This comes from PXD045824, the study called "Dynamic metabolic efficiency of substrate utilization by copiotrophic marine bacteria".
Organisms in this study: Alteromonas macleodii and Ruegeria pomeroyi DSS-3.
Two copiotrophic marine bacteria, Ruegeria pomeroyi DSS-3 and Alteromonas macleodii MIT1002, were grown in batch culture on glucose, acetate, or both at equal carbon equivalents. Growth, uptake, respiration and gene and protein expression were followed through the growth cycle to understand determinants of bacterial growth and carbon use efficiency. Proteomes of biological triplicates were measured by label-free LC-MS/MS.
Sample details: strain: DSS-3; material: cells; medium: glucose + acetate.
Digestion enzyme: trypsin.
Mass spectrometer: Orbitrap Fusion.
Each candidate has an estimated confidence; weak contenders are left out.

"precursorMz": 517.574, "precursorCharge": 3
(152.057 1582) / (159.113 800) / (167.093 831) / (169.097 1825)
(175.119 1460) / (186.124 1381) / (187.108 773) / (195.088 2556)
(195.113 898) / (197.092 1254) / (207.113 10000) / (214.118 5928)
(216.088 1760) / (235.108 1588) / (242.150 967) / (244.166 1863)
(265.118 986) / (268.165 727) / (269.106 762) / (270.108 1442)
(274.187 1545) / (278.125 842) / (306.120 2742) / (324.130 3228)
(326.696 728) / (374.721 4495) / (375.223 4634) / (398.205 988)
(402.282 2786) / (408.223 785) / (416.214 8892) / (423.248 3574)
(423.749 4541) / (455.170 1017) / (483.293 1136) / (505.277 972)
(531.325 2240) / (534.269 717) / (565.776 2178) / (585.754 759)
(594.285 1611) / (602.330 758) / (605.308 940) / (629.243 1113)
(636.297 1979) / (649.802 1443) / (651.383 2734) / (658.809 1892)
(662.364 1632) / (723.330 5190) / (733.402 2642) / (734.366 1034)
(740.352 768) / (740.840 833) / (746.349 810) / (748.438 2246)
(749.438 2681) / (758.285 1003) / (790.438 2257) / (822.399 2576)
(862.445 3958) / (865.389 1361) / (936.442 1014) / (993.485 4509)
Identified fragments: a2 = 207.11, b2 = 235.11, EGH-H2O internal = 306.12, EGH internal = 324.13, y3 = 402.28, EGHM internal = 455.17, y4 = 531.33, y9 2+ = 565.78, y10 2+ = 594.29, y11-H2O 2+ = 649.80, y11 2+ = 658.81, y5 = 662.36, y6 = 733.40, y7 = 862.45, y8 = 993.49
Possible sequences: {"AYEGHMEAMEVRK": "confident, 99%"}
Modifications: none | Chemical formula: C65H103N19O21S2 | Intensity explained: 32% | Protein match: Methionine--tRNA ligase (metG, Q5LTL1) | Location: 444-456 | Residues the ladder does not order: A1-Y2, V11-K13
Likely also present: VNVSGYPGDK, 2+, precursor 518.26. Ions: b2 = 214.12, y4 = 416.21, y6 = 636.30, y7 = 723.33, y8 = 822.40, y9 = 936.44